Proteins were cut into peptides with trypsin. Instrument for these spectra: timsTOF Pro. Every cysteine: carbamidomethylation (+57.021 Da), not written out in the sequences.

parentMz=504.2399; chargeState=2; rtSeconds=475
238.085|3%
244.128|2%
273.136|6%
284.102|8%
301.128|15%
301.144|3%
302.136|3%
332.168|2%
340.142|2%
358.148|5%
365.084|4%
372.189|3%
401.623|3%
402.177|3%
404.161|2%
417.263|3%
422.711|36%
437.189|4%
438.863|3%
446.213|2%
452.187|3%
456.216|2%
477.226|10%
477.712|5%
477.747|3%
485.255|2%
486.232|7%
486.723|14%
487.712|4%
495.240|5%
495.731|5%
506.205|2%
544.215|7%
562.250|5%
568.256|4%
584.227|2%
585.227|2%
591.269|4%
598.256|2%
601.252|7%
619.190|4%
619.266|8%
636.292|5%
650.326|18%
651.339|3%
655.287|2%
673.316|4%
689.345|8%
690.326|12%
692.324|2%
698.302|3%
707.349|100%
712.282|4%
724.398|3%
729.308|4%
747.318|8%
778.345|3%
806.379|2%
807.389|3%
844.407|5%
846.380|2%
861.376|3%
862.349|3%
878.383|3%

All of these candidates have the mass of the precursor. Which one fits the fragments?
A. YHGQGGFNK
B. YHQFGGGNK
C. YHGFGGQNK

C (YHGFGGQNK).

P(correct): 99%
Ions assigned: 650.33 is y6; 707.35 is y7; 844.41 is y8; 422.71 is y8²⁺; 301.13 is b2; 358.15 is b3; 562.25 is b5; 619.27 is b6; 747.32 is b7; 861.38 is b8; 244.13 is y2-NH3; 372.19 is y3-NH3; 486.23 is y5-NH3; 690.33 is y7-NH3; 340.14 is b3-H2O; 601.25 is b6-H2O; 729.31 is b7-H2O; 273.14 is a2; 591.27 is a6; 495.24 is parent-H2O²⁺; 495.73 is parent-NH3²⁺